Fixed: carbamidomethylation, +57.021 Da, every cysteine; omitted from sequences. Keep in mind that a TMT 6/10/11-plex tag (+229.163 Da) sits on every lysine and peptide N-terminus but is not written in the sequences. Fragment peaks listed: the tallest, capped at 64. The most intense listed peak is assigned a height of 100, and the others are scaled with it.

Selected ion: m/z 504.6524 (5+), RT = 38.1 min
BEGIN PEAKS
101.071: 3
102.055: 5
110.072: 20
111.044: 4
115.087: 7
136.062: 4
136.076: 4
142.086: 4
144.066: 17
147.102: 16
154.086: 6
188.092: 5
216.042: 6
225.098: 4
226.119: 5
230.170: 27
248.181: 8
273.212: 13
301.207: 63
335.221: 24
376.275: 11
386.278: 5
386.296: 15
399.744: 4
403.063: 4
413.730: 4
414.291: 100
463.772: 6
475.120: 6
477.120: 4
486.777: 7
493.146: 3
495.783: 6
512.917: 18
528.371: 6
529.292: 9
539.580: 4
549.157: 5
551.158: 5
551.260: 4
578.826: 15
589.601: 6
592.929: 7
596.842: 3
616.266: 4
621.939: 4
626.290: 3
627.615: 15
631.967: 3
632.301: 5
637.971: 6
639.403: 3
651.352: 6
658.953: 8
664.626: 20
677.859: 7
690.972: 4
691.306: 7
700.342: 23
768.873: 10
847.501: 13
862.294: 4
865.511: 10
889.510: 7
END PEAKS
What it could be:
#1 ALPQNDDHY(+79.97)VMQEHRK [0.99]
Modifications: phosphorylation on Y9; Error: +2.5 ppm; Matched intensity: 62%; Bonds covered: 13 of 15; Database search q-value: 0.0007; Order not shown by the fragments: P3-Q4, H14-R15
Fragment assignments: 376.275 (y(1)); 335.221 (y(3) 2+); 399.744 (y(4) 2+); 463.772 (y(5) 2+); 529.292 (y(6) 2+); 578.826 (y(7) 2+); 700.342 (y(8) 2+); 768.873 (y(9) 2+); 512.917 (y(9) 3+); 551.260 (y(10) 3+); 589.601 (y(11) 3+); 627.615 (y(12) 3+); 301.207 (b(1)); 414.291 (b(2)); 639.403 (b(4)); 273.212 (a(1)); 386.296 (a(2)); 226.119 (int(PQ)); 101.071 (Imm-Q); 102.055 (Imm-E); 110.072 (Imm-H); 136.076 (Imm-Y); 216.042 (Imm-Y(ph)); 230.170 (intact tag)

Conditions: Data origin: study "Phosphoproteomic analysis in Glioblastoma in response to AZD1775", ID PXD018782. Organism(s): Homo sapiens. Experimental condition: strain: patient-derived xenograft line GBM22; material: glioblastoma xenograft tumour tissue; health: glioblastoma; method: TMT6plex labelling. The protein sample was treated with trypsin for digestion. Tandem mass spectra were obtained by HCD.